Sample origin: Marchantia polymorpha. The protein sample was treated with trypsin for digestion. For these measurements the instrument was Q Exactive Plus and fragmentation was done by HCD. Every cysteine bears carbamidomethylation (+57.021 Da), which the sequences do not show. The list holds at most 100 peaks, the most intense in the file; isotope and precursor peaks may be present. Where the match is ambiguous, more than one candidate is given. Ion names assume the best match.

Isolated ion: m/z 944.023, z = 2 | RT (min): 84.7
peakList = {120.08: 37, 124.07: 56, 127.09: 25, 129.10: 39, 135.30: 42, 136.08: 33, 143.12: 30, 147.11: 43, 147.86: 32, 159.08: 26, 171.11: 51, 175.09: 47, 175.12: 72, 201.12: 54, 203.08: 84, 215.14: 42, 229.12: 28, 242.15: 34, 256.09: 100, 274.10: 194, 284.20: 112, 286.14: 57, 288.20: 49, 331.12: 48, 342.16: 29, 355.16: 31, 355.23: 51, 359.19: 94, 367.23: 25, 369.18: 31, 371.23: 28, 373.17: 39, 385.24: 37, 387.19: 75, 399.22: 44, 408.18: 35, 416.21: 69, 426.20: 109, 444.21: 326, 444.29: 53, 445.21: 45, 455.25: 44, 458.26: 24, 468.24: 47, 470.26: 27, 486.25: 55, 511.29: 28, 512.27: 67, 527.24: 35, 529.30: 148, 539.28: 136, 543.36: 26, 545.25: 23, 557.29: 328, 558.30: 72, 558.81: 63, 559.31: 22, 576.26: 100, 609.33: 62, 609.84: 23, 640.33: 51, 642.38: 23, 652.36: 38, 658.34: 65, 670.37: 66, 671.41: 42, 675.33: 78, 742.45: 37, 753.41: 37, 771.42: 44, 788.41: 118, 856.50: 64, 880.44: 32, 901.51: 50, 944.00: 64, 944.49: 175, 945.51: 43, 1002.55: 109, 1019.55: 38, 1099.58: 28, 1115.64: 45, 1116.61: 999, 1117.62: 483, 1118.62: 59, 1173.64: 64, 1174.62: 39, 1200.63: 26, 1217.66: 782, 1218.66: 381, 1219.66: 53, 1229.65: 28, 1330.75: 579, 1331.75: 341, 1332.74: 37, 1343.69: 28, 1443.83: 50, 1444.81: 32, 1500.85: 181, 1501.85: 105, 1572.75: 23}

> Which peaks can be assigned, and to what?
y1 175.12
y2 288.20
y4 444.29
y5 543.36
y7 742.45
y8 856.50
y10 1116.61
y10^2 558.81
y11 1217.66
y11^2 609.33
y12 1330.75
y13 1443.83
y14 1500.85
b2 159.08
b3 274.10
b4 387.19
b5 444.21
b6 557.29
b7 670.37
b8 771.42
y10-NH3 1099.58
y11-NH3 1200.63
b3-H2O 256.09
b4-H2O 369.18
b5-H2O 426.20
b6-H2O 539.28
b7-H2O 652.36
b8-H2O 753.41
a4 359.19
a5 416.21
a6 529.30
a7 642.38
int(IG-CO) 143.12
int(IG) 171.11
int(DI-CO) 201.12
int(IT) 215.14
int(DI) 229.12
int(IGI) 284.20
int(DIG) 286.14
int(SDIG) 373.17
int(GIIT) 385.24
int(DIGI) 399.22
Imm-Y 136.08
b5 M+1 445.21
b6 M+1 558.30
y10^2 M+1 559.31
y11^2 M+1 609.84
y10 M+1 1117.62
y10 M+2 1118.62
y11 M+1 1218.66
y11 M+2 1219.66
y12 M+1 1331.75
y14 M+1 1501.85

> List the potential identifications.
#1 ASDIGIITPYNAQVGVLR (secure)

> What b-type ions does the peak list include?
b2, b3, b4, b5, b6, b7 and b8.